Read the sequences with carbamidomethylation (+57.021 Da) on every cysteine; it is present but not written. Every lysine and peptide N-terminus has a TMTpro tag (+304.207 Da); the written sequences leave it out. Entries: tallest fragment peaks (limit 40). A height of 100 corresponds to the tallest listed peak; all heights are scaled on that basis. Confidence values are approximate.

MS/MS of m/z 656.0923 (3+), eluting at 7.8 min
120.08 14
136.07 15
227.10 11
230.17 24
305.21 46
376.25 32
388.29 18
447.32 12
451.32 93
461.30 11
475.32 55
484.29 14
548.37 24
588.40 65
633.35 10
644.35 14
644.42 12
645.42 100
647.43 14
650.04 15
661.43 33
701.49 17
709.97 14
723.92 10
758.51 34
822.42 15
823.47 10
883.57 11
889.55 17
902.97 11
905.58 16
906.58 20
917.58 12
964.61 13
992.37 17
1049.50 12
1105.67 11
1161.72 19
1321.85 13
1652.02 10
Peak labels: 645.42 (y3) | 451.32 (y1) | 588.40 (b3) | 475.32 (b2) | 305.21 (whole tag) | 758.51 (b5) | 661.43 (b7++) | 376.25 (b1) | 548.37 (y2) | 701.49 (b4) | 889.55 (b6) | 709.97 (b8++) | 1321.85 (b7) | 447.32 (a2)
Putative peptide: AVLIGMKPPK
Match probability: 0.99
Formula: C73[13C]21H163N15[15N]6O20S
Monoisotopic mass: 1965.2631 Da
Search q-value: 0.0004
From protein: La-related protein 6 (LARP6, Q9BRS8)
Protein's organism: Homo sapiens
Observed mass: 1965.255 Da

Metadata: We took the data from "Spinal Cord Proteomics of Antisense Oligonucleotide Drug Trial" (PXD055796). Organism: Homo sapiens. Recorded for this sample: run type: fraction series; material: spinal cord tissue; extract: high-pH reversed-phase peptide fraction; fraction: 62. Digestion protease: trypsin. Acquisition: HCD on Orbitrap Astral.